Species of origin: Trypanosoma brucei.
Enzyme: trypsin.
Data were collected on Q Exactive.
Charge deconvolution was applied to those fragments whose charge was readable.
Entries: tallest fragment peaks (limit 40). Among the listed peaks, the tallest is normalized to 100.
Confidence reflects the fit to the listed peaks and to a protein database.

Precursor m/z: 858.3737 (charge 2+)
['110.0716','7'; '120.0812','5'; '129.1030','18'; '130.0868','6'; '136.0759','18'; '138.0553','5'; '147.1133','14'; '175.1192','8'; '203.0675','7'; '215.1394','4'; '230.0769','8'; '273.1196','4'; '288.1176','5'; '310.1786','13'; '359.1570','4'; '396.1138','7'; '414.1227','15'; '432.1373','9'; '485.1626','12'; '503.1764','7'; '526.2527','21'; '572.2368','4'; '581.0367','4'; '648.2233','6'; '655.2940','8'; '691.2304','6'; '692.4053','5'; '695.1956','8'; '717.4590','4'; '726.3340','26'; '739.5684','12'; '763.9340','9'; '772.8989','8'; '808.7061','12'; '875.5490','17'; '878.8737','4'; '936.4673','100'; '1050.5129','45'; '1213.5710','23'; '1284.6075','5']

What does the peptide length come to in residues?
The peptide is 16 residues long.

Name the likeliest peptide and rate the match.
SDGGDAYNPIAESEYK
Match confidence: high, 99%
Could also be: -

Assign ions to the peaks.
y(8) at 936.4673; y(9) at 1050.5129; y(6) at 726.3340; y(10) at 1213.5710; y(4) at 526.2527; y(1)-H2O at 129.1030; Imm-Y at 136.0759; b(5)-H2O at 414.1227; y(1) at 147.1133; y(2) at 310.1786; b(6)-H2O at 485.1626; b(5) at 432.1373; y(5) at 655.2940; int(DGG) at 230.0769; b(6) at 503.1764; b(2) at 203.0675; y(1)-NH3 at 130.0868; b(7)-H2O at 648.2233; int(AES) at 288.1176; y(11) at 1284.6075

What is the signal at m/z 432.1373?
You are looking at b(5) at m/z 432.1373, which corresponds to the first 5 residues (SDGGD), charge 1+.

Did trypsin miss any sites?
None.

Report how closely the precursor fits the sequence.
The calculated m/z equals 858.3734; accordingly, the error equals +0.4 ppm.

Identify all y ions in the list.
y1, y2, y4, y5, y6, y8, y9, y10 and y11.